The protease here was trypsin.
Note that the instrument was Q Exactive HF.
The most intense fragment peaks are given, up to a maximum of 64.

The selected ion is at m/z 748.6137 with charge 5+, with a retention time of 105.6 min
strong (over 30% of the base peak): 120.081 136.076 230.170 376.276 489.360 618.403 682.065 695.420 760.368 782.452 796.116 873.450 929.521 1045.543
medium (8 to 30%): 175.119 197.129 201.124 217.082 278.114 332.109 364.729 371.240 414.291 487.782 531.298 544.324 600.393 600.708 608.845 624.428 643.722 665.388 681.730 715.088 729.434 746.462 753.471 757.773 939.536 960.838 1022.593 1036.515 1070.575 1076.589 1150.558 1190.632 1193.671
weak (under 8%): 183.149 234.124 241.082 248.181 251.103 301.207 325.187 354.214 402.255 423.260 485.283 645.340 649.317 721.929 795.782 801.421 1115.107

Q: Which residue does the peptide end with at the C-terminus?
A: Lysine (K).

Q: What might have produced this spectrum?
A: {"(tmt)-EK(tmt)EELELLK(tmt)EDVQDYSEDLQEIK(tmt)": 0.98}

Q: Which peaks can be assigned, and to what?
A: imm(Y) (136.076) | int(SE) (217.082) | whole tag (230.170) | int(YS) (251.103) | int(SED) (332.109) | y4-H2O++ (364.729) | y1+ (376.276) | b3++ (423.260) | b4++ (487.782) | y2+ (489.360) | b5++ (544.324) | y3-H2O+ (600.393) | b9+++ (600.708) | b6++ (608.845) | y3+ (618.403) | b10+++ (643.722) | b7++ (665.388) | b11+++ (682.065) | b12+++ (715.088) | b8++ (721.929) | y4-NH3+ (729.434) | y4+ (746.462) | b13+++ (757.773) | b14+++ (796.116) | b18+++ (960.838) | b11++ (1022.593) | b14++ (1193.671)

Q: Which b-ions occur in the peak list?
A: b3, b4, b5, b6, b7, b8, b9, b10, b11, b12, b13, b14 and b18.

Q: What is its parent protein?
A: Mitochondrial proton/calcium exchanger protein (Letm1, Q9Z2I0), residues 564 to 586.

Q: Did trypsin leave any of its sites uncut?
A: No cut occurred after K2 and K9, so the count is 2.

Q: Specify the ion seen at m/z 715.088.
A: m/z 715.088, ion b12+++, the first 12 residues (EKEELELLKEDV), charge 3+.